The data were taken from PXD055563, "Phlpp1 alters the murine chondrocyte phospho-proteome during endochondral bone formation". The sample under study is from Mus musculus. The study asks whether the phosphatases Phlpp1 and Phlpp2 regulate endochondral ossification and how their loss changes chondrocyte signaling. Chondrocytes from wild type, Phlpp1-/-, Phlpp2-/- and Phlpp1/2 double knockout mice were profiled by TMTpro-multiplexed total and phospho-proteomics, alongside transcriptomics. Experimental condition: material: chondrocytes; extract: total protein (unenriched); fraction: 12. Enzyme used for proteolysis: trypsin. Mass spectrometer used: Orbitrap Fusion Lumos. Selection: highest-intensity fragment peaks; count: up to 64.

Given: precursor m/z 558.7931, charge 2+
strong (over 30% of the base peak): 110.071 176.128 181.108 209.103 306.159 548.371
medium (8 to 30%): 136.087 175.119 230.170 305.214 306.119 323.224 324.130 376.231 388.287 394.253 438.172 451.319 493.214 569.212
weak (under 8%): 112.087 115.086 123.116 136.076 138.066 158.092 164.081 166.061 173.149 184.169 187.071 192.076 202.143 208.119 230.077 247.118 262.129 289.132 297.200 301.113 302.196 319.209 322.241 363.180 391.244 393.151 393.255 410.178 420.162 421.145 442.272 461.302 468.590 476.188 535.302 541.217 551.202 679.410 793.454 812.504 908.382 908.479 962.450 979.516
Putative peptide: HADNMPK[+304.2071]
Probability correct: 0.99
Modifications: a TMTpro tag on K7; Precursor mass error: -0.2 ppm; Intensity explained: 57%; Cleavages seen: 6 of 6; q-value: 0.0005; Protein: Nck-associated protein 1 (Nckap1, P28660); Location: 388-394; Taxon: Mus musculus; Stretches of unproven order: none
Assigned peaks:
110.07 imm. H
181.11 a2+
187.07 internal AD
209.10 b2+
230.08 internal DN
301.11 internal ADN
305.21 tag ion
306.12 b3-H2O+
324.13 b3+
410.18 a4+
420.16 b4-H2O+
421.15 b4-NH3+
438.17 b4+
451.32 y1+
541.22 a5+
548.37 y2+
551.20 b5-H2O+
569.21 b5+
679.41 y3+
793.45 y4+
908.48 y5+
979.52 y6+